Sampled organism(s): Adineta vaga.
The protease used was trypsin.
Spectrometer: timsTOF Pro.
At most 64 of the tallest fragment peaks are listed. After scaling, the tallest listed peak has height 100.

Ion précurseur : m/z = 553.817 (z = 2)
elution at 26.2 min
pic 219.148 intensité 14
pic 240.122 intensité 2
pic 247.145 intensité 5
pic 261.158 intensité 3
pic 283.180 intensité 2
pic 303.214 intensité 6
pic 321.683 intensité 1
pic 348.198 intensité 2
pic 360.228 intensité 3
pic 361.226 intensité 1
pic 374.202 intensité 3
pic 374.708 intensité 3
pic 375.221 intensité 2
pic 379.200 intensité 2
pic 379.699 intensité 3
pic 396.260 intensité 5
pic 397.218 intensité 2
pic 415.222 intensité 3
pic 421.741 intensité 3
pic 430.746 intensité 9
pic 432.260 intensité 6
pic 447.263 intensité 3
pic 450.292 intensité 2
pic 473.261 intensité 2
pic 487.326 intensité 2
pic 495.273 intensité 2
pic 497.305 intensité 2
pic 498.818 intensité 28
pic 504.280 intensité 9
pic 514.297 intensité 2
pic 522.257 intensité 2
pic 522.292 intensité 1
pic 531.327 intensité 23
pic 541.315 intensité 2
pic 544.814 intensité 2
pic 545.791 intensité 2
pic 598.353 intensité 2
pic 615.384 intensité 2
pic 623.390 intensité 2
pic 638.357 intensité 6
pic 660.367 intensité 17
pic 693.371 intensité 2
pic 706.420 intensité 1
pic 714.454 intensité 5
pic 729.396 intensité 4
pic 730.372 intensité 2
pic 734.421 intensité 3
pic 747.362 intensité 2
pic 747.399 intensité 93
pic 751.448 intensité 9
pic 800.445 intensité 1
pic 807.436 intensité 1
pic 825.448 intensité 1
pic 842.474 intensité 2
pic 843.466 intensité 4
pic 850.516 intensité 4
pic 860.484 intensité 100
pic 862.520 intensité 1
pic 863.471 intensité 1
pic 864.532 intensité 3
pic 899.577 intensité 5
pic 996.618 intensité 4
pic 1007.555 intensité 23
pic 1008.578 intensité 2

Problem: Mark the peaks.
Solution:
a2	219.15
b2	247.15
internal-FL	261.16
y2	303.21
y5-H2O++	321.68
b3	360.23
y6++	374.20
y7-H2O++	421.74
y7++	430.75
y3	432.26
b4	447.26
y8-H2O++	495.27
y8++	504.28
y4-NH3	514.30
y4	531.33
p-H2O++	544.81
y5	660.37
y6-H2O	729.40
y6-NH3	730.37
y6	747.40
y7-H2O	842.47
y7-NH3	843.47
y7	860.48
y8	1007.56

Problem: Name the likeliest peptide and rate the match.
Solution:
  VFLSEVEKR - very high, 99%

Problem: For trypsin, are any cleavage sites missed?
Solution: 1: after K8.

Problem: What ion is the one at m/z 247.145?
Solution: The ion at m/z 247.145 is b2, corresponding to the first 2 residues (VF), charge 1+.